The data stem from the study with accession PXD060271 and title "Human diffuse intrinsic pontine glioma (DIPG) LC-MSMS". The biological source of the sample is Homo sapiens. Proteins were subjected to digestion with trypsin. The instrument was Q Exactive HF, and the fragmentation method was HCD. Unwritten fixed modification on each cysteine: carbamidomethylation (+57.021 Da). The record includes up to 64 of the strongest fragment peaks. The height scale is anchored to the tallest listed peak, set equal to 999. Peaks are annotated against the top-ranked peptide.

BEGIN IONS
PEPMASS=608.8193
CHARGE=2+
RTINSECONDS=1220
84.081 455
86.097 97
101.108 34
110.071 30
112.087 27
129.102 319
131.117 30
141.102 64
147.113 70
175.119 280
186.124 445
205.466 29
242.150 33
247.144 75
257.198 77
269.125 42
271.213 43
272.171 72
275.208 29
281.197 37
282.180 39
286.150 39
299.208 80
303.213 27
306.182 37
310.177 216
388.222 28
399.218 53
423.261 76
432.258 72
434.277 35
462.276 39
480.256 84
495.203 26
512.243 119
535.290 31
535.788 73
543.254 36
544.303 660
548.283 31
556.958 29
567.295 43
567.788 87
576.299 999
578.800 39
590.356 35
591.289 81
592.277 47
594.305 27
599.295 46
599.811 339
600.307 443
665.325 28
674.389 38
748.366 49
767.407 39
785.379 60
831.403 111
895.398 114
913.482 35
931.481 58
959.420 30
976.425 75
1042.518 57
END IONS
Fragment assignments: 175.119 = y1; 432.258 = y3; 674.389 = y5; 931.481 = y7; 544.303 = y8(2+); 286.150 = b2; 543.254 = b4; 785.379 = b6; 913.482 = b7; 1042.518 = b8; 535.290 = y8-18(2+); 535.788 = y8-17(2+); 269.125 = b2-17; 599.811 = precursor-18(2+); 600.307 = precursor-17(2+); 84.081 = K-17 immonium; 86.097 = L/I immonium; 101.108 = K immonium; 112.087 = R-17 immonium
Rank 1: ERQEIEKER
P(correct): 99%
PTMs: none
Molecular formula: C49H85N17O19
Calculated mass: 1215.6208 Da
Bond coverage: 6 of 8
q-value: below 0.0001
From protein: RNA-binding protein 25 (RBM25, P49756)